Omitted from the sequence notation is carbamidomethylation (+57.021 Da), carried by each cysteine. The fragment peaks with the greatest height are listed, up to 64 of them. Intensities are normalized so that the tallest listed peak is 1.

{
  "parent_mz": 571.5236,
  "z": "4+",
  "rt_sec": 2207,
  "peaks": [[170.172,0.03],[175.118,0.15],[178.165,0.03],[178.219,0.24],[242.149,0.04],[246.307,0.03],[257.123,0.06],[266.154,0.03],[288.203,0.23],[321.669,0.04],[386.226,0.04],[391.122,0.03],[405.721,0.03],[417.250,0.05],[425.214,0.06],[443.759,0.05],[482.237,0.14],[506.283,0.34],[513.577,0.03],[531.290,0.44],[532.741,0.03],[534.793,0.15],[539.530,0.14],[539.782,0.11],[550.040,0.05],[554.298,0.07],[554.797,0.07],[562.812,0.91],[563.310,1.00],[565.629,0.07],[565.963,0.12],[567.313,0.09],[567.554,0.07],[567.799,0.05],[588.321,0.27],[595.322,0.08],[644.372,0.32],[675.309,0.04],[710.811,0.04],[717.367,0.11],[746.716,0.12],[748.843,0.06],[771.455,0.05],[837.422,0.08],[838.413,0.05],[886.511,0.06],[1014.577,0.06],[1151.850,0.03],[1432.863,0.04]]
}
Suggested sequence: LQQQQRPEDAEDGAEGGGK[+114.0429]R
Match probability: 90%
Also possible: n/a
Mods: a diglycine remnant of ubiquitin on K19
Chemical formula: C90H147N33O37
Theoretical neutral mass: 2282.0636 Da
Error: +0.8 ppm
Intensity explained: 17%
Cleavages seen: 6 of 19
Protein match: RNA cytosine C(5)-methyltransferase NSUN2 (NSUN2, Q08J23)
Taxon: Homo sapiens
Neutral mass: 2282.065 Da
Residues whose order the peaks leave open: L1-Q2, Q3-A14
Peak assignments: 531.290 [y4] | 588.321 [y5] | 175.118 [y1] | 717.367 [y6] | 417.250 [y2] | 242.149 [b2] | 266.154 [y4^2]

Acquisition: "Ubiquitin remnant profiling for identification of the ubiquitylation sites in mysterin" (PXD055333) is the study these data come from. The biological material was derived from Homo sapiens. Sample conditions: strain: HEK293T; material: cells; genotype: mysterin RING finger mutant (H4014N) overexpression; extract: K-ε-GG ubiquitin remnant peptide enrichment. The protein sample was treated with trypsin for digestion. Precursors were fragmented using HCD; instrument: Orbitrap Fusion Lumos.